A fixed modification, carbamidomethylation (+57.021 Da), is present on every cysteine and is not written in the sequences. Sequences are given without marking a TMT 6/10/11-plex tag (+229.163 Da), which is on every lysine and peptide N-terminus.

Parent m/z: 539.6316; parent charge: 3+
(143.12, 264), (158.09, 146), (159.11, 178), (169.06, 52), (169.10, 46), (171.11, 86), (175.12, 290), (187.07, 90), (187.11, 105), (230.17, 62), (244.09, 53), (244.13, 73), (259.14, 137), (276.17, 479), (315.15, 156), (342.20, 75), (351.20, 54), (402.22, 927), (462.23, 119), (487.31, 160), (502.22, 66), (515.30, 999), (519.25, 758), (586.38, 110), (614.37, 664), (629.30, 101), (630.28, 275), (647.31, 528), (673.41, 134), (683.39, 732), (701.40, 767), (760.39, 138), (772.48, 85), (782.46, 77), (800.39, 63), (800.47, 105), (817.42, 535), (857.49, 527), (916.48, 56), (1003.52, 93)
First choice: GDIVSVGLQGGETR [99%]
PTMs: only the fixed ones; Formula: C65[13C]4H118N19[15N]O24; Matched intensity: 99%; Cleavages seen: 11 of 13; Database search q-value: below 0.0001; Neutral mass: 1615.873 Da; Stretches of unproven order: G1-D2, G11-E12
Peaks accounted for:
- int(GL-CO), 143.12
- y1-NH3, 158.09
- int(VS-CO), 159.11
- int(GE-H2O), 169.06
- int(VS-H2O), 169.10
- int(GL), 171.11
- y1, 175.12
- int(GE), 187.07
- int(VS), 187.11
- intact tag, 230.17
- int(GGE), 244.09
- int(SVG), 244.13
- y2-NH3, 259.14
- y2, 276.17
- y6-H2O++, 315.15
- b2, 402.22
- y4, 462.23
- a3, 487.31
- y5-NH3, 502.22
- b3, 515.30
- y5, 519.25
- a4, 586.38
- b4, 614.37
- y6-H2O, 629.30
- y6-NH3, 630.28
- y6, 647.31
- a5, 673.41
- b5-H2O, 683.39
- b5, 701.40
- y7, 760.39
- a6, 772.48
- b6-H2O, 782.46
- y8-NH3, 800.39
- b6, 800.47
- y8, 817.42
- b7, 857.49
- y9, 916.48
- y10, 1003.52

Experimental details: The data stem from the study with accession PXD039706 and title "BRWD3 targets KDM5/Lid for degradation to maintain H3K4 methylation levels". The sample derives from Drosophila melanogaster. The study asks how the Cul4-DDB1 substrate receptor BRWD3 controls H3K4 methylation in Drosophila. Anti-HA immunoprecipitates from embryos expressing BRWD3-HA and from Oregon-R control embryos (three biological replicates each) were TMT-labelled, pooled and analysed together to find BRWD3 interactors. enzyme=trypsin. How were the spectra acquired? On Orbitrap Fusion, using HCD.